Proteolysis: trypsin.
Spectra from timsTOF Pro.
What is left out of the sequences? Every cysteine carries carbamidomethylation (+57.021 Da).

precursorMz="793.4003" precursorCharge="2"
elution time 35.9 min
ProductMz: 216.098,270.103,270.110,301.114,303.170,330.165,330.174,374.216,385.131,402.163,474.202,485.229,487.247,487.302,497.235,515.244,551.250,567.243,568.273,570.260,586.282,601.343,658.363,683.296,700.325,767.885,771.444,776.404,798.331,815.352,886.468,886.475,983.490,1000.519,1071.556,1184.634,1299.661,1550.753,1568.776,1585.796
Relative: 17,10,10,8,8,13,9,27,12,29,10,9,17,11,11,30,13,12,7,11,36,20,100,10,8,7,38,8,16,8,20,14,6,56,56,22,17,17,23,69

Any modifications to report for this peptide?
No, none.

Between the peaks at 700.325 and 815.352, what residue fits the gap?
The distance between the peaks is 115.027, which fits the residue mass of aspartate (D), 115.027.

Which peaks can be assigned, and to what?
216.10	b2
270.11	b3-NH3
301.11	internal-NAD
374.22	y3
385.13	b4-NH3
402.16	b4
487.30	y4
497.24	b5-H2O
515.24	b5
568.27	b6-H2O
586.28	b6
601.34	y5
658.36	y6
683.30	b7-NH3
700.33	b7
771.44	y7
798.33	b8-NH3
815.35	b8
886.48	y8
983.49	y9-NH3
1000.52	y9
1071.56	y10
1184.63	y11
1299.66	y12
1585.80	p

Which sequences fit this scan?
TNADLANDLGNLAQR
Estimated probability: 99%
Competing matches: none in contention

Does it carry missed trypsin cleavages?
Count: 0.